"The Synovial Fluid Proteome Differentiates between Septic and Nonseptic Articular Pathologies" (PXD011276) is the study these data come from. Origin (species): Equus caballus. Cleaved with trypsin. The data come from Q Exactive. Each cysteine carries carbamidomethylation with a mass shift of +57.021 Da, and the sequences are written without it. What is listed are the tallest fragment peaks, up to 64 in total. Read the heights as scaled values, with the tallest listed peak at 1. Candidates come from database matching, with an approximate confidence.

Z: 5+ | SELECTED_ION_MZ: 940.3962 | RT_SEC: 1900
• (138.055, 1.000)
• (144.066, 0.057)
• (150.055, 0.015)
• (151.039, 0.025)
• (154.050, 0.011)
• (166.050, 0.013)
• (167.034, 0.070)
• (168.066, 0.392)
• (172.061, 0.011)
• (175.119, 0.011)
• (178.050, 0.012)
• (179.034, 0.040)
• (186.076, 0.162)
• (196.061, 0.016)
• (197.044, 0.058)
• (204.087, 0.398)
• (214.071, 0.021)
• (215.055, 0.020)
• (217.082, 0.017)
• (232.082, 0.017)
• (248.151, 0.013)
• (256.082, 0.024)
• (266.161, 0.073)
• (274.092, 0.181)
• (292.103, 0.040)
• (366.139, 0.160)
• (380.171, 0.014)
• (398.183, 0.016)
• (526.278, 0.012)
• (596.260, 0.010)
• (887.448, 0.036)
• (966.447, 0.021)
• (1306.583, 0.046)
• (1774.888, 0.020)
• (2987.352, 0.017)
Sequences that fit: unassigned
Precursor neutral mass: 4696.945 Da